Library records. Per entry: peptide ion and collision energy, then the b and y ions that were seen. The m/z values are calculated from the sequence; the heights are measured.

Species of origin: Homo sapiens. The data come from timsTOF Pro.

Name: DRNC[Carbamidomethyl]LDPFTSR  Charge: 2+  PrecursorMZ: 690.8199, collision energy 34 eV
607.320 | 79% (y5)
722.347 | 68% (y6)
774.320 | 100% (b6)
1109.504 | 25% (y9)
1206.521 | 30% (b10)

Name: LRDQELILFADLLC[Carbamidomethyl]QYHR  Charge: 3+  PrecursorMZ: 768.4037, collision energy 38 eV
270.192 | 27% (b2)
312.178 | 19% (y2)
321.664 | 28% (b5(2+))
378.206 | 100% (b6(2+))
382.169 | 27% (y5(2+))
385.219 | 12% (b3)
434.748 | 41% (b7(2+))
438.711 | 27% (y6(2+))
475.241 | 28% (y3)
491.290 | 40% (b8(2+))
495.253 | 28% (y7(2+))
513.278 | 24% (b4)
552.766 | 26% (y8(2+))
564.824 | 16% (b9(2+))
588.285 | 23% (y9(2+))
600.343 | 57% (b10(2+))
603.300 | 36% (y4)
642.321 | 48% (b5)
657.856 | 44% (b11(2+))
661.819 | 39% (y10(2+))
718.361 | 6% (y11(2+))
755.405 | 48% (b6)
763.330 | 90% (y5)
770.940 | 21% (b13(2+))
868.489 | 58% (b7)
876.414 | 44% (y6)
981.573 | 56% (b8)
989.499 | 14% (y7)
1065.046 | 30% (b17(2+))
1104.526 | 30% (y8)
1175.563 | 33% (y9)
1314.705 | 6% (b11)
1322.631 | 6% (y10)

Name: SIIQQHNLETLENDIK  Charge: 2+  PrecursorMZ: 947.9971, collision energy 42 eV
260.197 | 58% (y2)
375.224 | 100% (y3)
442.266 | 88% (b4)
489.267 | 100% (y4)
570.325 | 48% (b5)
618.309 | 46% (y5)
707.383 | 20% (b6)
731.393 | 84% (y6)
821.426 | 74% (b7)
832.441 | 78% (y7)
934.510 | 70% (b8)
961.484 | 42% (y8)
1164.601 | 20% (b10)
1325.670 | 26% (y11)
1453.728 | 88% (y12)

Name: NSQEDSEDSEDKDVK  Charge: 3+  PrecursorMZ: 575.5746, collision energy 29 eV
246.181 | 86% (y2)
330.141 | 100% (b3)
361.208 | 61% (y3)
410.706 | 39% (y7(2+))
489.303 | 66% (y4)
532.741 | 58% (y9(2+))
574.210 | 13% (b5)
576.257 | 80% (y10(2+))
604.330 | 31% (y5)
633.770 | 27% (y11(2+))
661.242 | 12% (b6)
698.292 | 72% (y12(2+))
733.373 | 51% (y6)
762.321 | 58% (y13(2+))
805.837 | 48% (y14(2+))
820.405 | 33% (y7)
935.432 | 54% (y8)
1151.506 | 47% (y10)
1395.576 | 26% (y12)

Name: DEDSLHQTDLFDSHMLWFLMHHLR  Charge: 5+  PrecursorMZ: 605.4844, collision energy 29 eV
213.135 | 74% (y3(2+))
245.077 | 28% (b2)
288.203 | 47% (y2)
347.184 | 71% (y5(2+))
425.262 | 41% (y3)
562.321 | 44% (y4)
570.300 | 28% (y8(2+))
626.842 | 57% (y9(2+))
692.362 | 36% (y10(2+))
693.361 | 49% (y5)
697.279 | 11% (b6)
760.892 | 100% (y11(2+))
806.445 | 74% (y6)
820.845 | 56% (b14(2+))
861.921 | 53% (y13(2+))
935.456 | 49% (y14(2+))
953.514 | 70% (y7)
991.998 | 74% (y15(2+))
1035.947 | 59% (b17(2+))
1041.412 | 29% (b9)
1139.593 | 25% (y8)
1252.677 | 37% (y9)